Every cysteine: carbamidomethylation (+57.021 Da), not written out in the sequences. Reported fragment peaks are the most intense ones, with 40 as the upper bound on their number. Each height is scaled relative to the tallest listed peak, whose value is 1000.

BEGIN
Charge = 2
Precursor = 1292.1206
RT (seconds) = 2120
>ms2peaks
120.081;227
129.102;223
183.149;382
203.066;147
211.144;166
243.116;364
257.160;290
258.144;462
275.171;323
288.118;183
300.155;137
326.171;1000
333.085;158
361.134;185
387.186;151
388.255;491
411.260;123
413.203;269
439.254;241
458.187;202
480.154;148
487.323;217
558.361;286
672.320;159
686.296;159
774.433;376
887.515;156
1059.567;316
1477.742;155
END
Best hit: ASDSPIDLFCGDFVGDISEAVIQK
How sure: 90%
Calculated mass: 2582.2210 Da
Matched intensity: 92%
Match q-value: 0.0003
Neutral mass: 2582.227 Da
Residues whose order the peaks leave open: A1-S4, I6-D7, L8-C10, G11-V14, G15-D16, S18-E19, Q23-K24
Peak assignments:
  120.081 imm. F
  129.102 y1-H2O
  183.149 int PI-CO
  203.066 int SD
  211.144 int PI
  257.160 y2-H2O
  258.144 y2-NH3
  275.171 y2
  288.118 int SEA
  300.155 int EAV
  326.171 int PID
  333.085 int CGD
  361.134 b4
  387.186 int SEAV
  388.255 y3
  413.203 int DSPI
  439.254 int PIDL
  458.187 b5
  480.154 int FCGD
  487.323 y4
  558.361 y5
  686.296 b7
  774.433 y7
  887.515 y8
  1059.567 y10
  1477.742 y14

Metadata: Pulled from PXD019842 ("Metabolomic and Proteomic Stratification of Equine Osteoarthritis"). organism=Equus caballus. Synovial fluid from horses with varying osteoarthritis severity was analysed by label-free proteomics, both native and after ProteoMiner depletion. The study aims to find protein markers that stratify osteoarthritis severity. The protease here was trypsin. Which instrument? Q Exactive.